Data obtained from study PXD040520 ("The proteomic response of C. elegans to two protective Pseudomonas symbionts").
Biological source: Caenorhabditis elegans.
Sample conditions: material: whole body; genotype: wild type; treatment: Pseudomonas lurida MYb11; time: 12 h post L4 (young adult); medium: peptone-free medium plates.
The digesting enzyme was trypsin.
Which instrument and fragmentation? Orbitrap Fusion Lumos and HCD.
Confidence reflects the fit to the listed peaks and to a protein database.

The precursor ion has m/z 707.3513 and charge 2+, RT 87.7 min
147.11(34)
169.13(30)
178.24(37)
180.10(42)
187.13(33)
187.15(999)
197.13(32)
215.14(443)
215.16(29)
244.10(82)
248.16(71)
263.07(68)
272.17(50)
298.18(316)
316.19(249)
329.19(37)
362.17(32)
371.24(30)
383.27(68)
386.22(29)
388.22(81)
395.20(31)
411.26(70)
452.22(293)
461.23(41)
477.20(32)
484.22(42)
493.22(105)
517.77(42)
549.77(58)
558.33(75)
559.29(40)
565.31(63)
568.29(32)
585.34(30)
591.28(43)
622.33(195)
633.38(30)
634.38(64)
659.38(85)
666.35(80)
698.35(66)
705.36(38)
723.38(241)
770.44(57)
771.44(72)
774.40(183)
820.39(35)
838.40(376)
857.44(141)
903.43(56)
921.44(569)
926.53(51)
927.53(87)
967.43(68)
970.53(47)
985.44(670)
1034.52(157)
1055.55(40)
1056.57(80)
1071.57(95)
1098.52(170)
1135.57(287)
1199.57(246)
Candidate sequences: {"TLTIM[+15.9949]DTGIGM[+15.9949]TK": 0.99}
Chemical formula: C58H104N14O22S2; Theoretical neutral mass: 1412.6891 Da; Mass error: -0.7 ppm; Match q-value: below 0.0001; Source protein: Heat shock protein 90 (hsp-90, Q18688); Organism: Caenorhabditis elegans; Precursor neutral mass: 1412.688 Da; Residues whose order the peaks leave open: T1-L2
Assigned peaks:
ion	m/z
a_2	187.15
y_9	985.44
y_9-CH4SO	921.44
b_2	215.14
y_8	838.40
b_3-H2O	298.18
y_4	452.22
y_11-CH4SO	1135.57
b_3	316.19
y_11	1199.57
y_7	723.38
y_6	622.33
y_8-CH4SO	774.40
y_10	1098.52
y_10-CH4SO	1034.52
y_9^2	493.22
y_7-CH4SO	659.38
y_4-CH4SO	388.22
y_6-CH4SO	558.33
y_2	248.16
b_4-H2O	411.26
M[+15.9949]D internal	263.07
y_9-H2O	967.43
prec-H2O^2	698.35
y_5	565.31
y_10^2	549.77
y_9-H2O^2	484.22
y_10-CH4SO^2	517.77
y_7-H2O	705.36
TGIG internal	329.19
y_8-H2O	820.39
y_1	147.11
TIM[+15.9949] internal	362.17
TIM[+15.9949]D internal	477.20
b_2-H2O	197.13
y_3	395.20